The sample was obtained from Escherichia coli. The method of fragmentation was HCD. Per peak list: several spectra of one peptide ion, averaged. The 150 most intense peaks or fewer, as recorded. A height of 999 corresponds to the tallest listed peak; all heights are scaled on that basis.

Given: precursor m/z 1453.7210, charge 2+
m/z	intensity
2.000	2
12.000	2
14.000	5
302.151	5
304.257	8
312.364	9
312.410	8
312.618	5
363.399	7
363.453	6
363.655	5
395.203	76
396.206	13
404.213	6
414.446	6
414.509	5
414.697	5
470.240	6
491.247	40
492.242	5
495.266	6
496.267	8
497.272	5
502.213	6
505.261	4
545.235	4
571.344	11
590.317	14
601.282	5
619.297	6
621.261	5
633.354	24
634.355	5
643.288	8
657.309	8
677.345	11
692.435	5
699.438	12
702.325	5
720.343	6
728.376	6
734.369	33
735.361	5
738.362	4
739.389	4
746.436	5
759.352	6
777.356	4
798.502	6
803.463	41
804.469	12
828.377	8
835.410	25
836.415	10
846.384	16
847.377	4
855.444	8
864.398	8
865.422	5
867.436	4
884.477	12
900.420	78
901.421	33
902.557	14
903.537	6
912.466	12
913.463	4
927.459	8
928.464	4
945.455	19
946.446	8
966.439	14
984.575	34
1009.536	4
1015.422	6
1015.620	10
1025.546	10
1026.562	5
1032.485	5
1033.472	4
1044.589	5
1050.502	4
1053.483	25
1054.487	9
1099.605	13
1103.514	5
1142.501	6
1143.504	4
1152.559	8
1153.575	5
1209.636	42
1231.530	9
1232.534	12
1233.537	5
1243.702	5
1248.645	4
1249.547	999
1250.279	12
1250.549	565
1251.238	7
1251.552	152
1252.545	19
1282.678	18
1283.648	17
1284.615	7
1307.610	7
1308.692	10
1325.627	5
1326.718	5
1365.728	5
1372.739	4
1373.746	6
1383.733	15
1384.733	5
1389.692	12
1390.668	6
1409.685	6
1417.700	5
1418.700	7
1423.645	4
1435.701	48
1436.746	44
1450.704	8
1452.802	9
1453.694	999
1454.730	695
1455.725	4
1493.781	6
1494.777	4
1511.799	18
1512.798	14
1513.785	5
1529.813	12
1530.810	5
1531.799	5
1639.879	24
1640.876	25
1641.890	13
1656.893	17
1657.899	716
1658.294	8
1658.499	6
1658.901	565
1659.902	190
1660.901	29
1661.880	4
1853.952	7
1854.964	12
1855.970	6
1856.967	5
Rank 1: RGETVGQELAGNPKVAM[+15.9949]VSMTGSVSAGEK
Posterior probability: 0.90
Modifications: oxidation on M17
Chemical formula: C119H204N36O44S2
Monoisotopic mass: 2905.4274 Da
Explained intensity: 4%
Protein: Lactaldehyde dehydrogenase (aldA, P25553)
Residues: 208-236
Taxon: Escherichia coli
Stretches of unproven order: R1-E3, T4-Q7, L9-K14, V15-M17, A26-K29
Interpreted peaks: 404.213 y4, 491.247 y5, 590.317 y6, 677.345 y7, 734.369 y8, 835.410 y9, 966.439 y10, 1053.483 y11, 1152.559 y12, 735.361 y15²⁺, 1025.546 y21²⁺, 1282.678 y26²⁺, 728.376 b7, 1853.952 b18, 927.459 b18²⁺, 1307.610 b27-NH3²⁺, 492.242 y5 isotope, 836.415 y9 isotope, 1054.487 y11 isotope, 1153.575 y12 isotope, 1854.964 b18 isotope, 1855.970 b18 2nd isotope, 1856.967 b18 3rd isotope